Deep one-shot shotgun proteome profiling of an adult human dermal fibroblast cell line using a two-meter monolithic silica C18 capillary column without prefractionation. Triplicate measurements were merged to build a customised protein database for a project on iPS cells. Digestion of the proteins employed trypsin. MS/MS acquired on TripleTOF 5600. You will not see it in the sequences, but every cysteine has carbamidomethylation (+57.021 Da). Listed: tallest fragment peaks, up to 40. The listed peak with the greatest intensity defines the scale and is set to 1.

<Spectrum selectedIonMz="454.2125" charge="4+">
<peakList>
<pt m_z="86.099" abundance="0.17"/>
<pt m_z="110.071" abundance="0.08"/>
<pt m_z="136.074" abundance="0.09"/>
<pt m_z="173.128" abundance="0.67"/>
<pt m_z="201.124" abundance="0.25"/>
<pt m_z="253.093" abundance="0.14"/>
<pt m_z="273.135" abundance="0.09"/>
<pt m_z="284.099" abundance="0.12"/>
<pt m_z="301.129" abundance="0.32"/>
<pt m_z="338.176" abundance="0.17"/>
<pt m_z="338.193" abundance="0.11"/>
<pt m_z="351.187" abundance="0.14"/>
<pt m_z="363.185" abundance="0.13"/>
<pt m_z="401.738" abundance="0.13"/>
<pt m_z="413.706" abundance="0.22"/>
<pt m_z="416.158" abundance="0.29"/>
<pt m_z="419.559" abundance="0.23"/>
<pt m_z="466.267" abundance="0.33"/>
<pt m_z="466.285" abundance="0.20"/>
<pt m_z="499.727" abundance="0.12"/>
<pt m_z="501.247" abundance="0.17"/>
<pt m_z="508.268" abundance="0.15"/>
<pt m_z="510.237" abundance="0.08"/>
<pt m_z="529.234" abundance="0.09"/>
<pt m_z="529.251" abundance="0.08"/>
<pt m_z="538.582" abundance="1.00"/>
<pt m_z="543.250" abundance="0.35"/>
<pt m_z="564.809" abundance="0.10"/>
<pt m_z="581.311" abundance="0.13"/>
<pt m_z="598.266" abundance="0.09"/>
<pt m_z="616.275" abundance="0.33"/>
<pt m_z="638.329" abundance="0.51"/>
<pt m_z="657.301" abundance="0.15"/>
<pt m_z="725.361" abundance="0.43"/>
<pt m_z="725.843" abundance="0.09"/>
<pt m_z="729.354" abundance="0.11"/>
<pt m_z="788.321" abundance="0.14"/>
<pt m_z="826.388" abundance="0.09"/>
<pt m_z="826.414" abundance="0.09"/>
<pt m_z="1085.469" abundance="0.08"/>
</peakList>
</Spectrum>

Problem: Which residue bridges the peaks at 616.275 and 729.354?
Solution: The step is 113.079; leucine or isoleucine (L/I) has residue mass 113.084 and matches it.

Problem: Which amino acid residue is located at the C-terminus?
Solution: Lysine, K.

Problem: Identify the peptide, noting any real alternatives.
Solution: SLYHDISGDTSGDYRK, very strong

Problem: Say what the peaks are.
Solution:
- y3, 466.285
- y4, 581.311
- y5, 638.329
- y6, 725.361
- y6++, 363.185
- y7, 826.414
- y7++, 413.706
- y9++, 499.727
- y10, 1085.469
- y10++, 543.250
- y12++, 657.301
- y13++, 725.843
- y14+++, 538.582
- b2, 201.124
- b4, 501.247
- b5, 616.275
- b6, 729.354
- b5-H2O, 598.266
- a2, 173.128
- internal HD, 253.093
- internal YH-CO, 273.135
- internal YH, 301.129
- internal YHD, 416.158
- imm(L/I), 86.099
- imm(H), 110.071
- imm(Y), 136.074